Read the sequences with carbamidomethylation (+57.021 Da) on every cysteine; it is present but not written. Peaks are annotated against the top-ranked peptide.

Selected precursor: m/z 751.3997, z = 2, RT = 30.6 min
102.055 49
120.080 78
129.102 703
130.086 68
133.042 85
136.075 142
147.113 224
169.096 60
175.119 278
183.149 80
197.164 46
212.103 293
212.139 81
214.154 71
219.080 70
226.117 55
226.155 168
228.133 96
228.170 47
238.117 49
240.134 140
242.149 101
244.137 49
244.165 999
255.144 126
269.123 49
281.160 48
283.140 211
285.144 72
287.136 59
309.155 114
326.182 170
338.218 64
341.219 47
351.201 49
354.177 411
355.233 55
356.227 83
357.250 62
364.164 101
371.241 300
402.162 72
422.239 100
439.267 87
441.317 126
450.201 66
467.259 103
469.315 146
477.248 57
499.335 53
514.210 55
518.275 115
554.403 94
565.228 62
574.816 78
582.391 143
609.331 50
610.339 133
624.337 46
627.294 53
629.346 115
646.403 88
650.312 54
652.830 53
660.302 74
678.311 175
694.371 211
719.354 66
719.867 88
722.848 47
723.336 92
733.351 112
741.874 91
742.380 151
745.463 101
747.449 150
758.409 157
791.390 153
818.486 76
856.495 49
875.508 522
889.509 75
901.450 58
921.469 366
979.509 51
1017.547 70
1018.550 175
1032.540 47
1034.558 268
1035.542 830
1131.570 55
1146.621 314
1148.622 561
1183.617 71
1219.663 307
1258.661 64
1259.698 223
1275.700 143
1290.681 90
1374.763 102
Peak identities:
120.080 imm F
133.042 imm C(cam)
175.119 y1
212.103 b3
226.117 int(GPA)
240.134 int(PAA)
255.144 a4
283.140 b4
326.182 a5
354.177 b5
371.241 y3
439.267 a6
467.259 b6
499.335 y4
518.275 y9^2
574.816 y10^2
610.339 y11^2
627.294 b7
646.403 y5
694.371 y13^2
747.449 y6
818.486 y7
875.508 y8
1035.542 y9
1131.570 b12
1148.622 y10
1219.663 y11
1290.681 y12
Leading candidate: GGPAALCGATFKPVR
Certainty: 99%
Modifications: only the fixed ones | Theoretical neutral mass: 1500.7871 Da | Bond coverage: 12 of 14 | Order not fixed by the main ion series: P13-V14

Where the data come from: Sample details: run type: standard. Peptide fragmentation: HCD. Material: synthetic peptides.